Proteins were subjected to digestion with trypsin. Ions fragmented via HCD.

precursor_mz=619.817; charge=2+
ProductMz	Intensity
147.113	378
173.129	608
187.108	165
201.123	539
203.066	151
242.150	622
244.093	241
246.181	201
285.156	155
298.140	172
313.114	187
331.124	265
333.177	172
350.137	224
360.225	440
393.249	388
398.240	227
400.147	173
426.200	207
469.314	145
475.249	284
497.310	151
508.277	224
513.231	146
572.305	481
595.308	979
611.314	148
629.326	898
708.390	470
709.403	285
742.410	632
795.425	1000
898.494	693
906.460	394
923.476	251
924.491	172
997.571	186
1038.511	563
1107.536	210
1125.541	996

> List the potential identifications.
ISDQSISDFVK - 99%

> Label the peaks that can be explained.
y1 147.11; a2 173.13; b2 201.12; int. SD 203.07; int. DQ 244.09; y2 246.18; b3-18 298.14; int. SDQ-18 313.11; int. SDQ 331.12; int. SDF 350.14; y3 393.25; b4-18 426.20; y4 508.28; b5-18 513.23; y5 595.31; y6 708.39; y7 795.43; y8-17 906.46; y8 923.48; y9 1038.51; y10-18 1107.54; y10 1125.54

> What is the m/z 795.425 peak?
You are looking at y7 at m/z 795.425, which corresponds to the last 7 residues (SISDFVK), charge 1+.

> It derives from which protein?
Type 2 DNA topoisomerase 6 subunit B (top6B, A0A150WNL2, Bdellovibrio bacteriovorus), residues 266 to 276.

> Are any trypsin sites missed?
It has none.